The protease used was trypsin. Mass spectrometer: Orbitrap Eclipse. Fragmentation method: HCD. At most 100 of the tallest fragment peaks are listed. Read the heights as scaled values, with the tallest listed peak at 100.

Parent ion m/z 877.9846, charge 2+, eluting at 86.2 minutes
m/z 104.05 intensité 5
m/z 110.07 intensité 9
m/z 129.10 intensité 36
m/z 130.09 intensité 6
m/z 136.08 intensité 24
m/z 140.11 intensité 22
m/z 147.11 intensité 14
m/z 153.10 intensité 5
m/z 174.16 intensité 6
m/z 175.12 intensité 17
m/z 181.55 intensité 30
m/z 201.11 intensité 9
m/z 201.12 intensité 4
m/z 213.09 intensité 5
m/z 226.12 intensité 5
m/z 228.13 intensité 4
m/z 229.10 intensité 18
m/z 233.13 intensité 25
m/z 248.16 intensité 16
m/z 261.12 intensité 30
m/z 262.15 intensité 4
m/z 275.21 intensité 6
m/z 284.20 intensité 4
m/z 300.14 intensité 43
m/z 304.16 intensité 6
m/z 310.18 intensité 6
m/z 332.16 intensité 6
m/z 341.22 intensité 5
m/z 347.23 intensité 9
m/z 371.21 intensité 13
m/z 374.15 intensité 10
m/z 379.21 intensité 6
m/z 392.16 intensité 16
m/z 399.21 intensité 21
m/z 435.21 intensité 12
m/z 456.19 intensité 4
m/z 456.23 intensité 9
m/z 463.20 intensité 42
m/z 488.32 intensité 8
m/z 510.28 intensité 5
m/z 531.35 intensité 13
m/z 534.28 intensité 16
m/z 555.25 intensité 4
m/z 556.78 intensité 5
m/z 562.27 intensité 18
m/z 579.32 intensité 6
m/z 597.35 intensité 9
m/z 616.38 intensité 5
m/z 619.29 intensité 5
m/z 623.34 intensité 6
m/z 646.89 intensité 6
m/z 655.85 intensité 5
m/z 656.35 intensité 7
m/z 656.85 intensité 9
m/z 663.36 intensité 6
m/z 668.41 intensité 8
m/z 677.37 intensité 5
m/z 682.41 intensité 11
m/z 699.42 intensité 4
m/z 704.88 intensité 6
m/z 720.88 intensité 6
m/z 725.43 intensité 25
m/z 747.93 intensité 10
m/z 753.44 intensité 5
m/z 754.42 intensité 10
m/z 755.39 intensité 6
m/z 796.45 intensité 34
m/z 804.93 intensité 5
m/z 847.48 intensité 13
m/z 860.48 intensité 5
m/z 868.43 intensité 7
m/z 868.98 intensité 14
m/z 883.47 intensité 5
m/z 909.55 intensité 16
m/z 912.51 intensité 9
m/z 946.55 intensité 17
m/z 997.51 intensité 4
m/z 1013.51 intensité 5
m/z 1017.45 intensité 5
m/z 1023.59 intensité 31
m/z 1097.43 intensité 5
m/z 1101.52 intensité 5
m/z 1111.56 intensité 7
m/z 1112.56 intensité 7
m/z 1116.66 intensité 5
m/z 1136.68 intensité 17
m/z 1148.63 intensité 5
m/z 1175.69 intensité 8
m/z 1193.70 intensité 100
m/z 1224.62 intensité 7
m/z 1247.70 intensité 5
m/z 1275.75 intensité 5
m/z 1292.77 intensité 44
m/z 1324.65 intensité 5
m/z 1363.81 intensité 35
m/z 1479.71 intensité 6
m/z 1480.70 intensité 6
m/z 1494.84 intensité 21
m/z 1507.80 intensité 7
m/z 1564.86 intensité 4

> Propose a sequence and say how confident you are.
  YPMAVGLNK(+56.03)GHK(+56.03)VTK - 90%

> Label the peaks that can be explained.
104.05: imm. M | 110.07: imm. H | 129.10: y1-H2O | 130.09: y1-NH3 | 136.08: imm. Y | 147.11: y1 | 201.11: int PM-CO | 201.12: int VT | 228.13: int LN | 229.10: int PM | 233.13: a2 | 248.16: y2 | 261.12: b2 | 284.20: int K(+56.03)V | 300.14: int PMA | 341.22: int AVGL | 347.23: y3 | 374.15: b3-H2O | 379.21: int K(+56.03)GH | 392.16: b3 | 399.21: int PMAV | 435.21: a4 | 456.23: int PMAVG | 463.20: b4 | 531.35: y4 | 534.28: a5 | 562.27: b5 | 597.35: y10 2+ | 619.29: b6 | 646.89: y11 2+ | 668.41: y5 | 682.41: y12 2+ | 704.88: b12 2+ | 725.43: y6 | 747.93: y13 2+ | 796.45: y14 2+ | 804.93: b14 2+ | 868.98: p-H2O 2+ | 909.55: y7 | 1013.51: b9-NH3 | 1023.59: y8 | 1136.68: y9 | 1175.69: y10-H2O | 1193.70: y10 | 1224.62: b11 | 1292.77: y11 | 1363.81: y12 | 1494.84: y13 | 1507.80: b13

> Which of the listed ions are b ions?
b2, b3, b4, b5, b6, b11, b12, b13 and b14.

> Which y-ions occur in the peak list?
y1, y2, y3, y4, y5, y6, y7, y8, y9, y10, y11, y12, y13 and y14.